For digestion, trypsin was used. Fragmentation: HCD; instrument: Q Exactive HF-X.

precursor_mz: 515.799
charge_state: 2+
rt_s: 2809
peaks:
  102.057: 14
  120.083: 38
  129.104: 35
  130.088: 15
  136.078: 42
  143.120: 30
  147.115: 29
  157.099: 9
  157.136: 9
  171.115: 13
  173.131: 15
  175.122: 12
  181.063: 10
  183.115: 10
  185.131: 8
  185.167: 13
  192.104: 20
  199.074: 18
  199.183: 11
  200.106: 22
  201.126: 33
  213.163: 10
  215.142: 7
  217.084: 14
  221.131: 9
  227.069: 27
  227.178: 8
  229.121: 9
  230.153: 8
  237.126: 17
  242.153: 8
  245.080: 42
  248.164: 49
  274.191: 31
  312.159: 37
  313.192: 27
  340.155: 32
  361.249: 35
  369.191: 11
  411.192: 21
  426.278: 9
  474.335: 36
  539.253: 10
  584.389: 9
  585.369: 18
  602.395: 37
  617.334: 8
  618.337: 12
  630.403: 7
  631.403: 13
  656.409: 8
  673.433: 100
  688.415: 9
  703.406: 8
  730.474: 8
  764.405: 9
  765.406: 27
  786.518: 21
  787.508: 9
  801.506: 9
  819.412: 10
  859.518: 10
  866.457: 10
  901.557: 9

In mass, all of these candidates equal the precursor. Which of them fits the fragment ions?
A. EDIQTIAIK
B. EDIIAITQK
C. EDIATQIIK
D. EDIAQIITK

D, namely EDIAQIITK.

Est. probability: 99%
Peaks accounted for: y1 +K at 147.115 | y2 +T at 248.164 | y3 +I at 361.249 | y4 +I at 474.335 | y5 +Q at 602.395 | y6 +A at 673.433 | y7 +I at 786.518 | b2 +ED at 245.080 | y1-H2O at 129.104 | y1-NH3 at 130.088 | y2-H2O at 230.153 | y5-H2O at 584.389 | y5-NH3 at 585.369 | y6-NH3 at 656.409 | b2-H2O at 227.069 | b3-H2O at 340.155 | b4-H2O at 411.192 | b5-H2O at 539.253 | a1 at 102.057 | a2 at 217.084 | internal IA-CO at 157.136 | internal IA at 185.131 | internal II-CO at 199.183 | internal AQ at 200.106 | internal DI-CO at 201.126 | internal IT at 215.142 | internal II at 227.178 | internal DI at 229.121 | internal QI at 242.153 | internal IAQ at 313.192 | internal IAQI at 426.278